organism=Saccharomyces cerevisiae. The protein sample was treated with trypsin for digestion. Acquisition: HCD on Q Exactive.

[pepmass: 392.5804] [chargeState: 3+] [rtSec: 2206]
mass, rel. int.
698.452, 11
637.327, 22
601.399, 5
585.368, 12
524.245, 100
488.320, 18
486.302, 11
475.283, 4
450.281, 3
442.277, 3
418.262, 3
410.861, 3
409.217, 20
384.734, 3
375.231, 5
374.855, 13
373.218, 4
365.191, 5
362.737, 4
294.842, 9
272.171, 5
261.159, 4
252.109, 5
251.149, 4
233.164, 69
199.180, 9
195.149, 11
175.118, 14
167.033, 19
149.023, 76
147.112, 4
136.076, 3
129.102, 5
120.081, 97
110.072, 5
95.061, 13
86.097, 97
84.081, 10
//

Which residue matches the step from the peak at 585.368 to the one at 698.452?
Observed difference: 113.084. Matching residue: leucine or isoleucine (L/I). Residue mass: 113.084.

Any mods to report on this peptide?
No, there is none to report.

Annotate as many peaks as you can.
175.118: y(1)
272.171: y(2)
373.218: y(3)
486.302: y(4)
585.368: y(5)
698.452: y(6)
418.262: y(7)++
475.283: y(8)++
199.180: a(2)
365.191: int LNH
86.097: immonium L/I
110.072: immonium H

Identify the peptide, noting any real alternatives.
LLNHLVITPR, firm

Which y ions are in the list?
y1, y2, y3, y4, y5, y6, y7 and y8.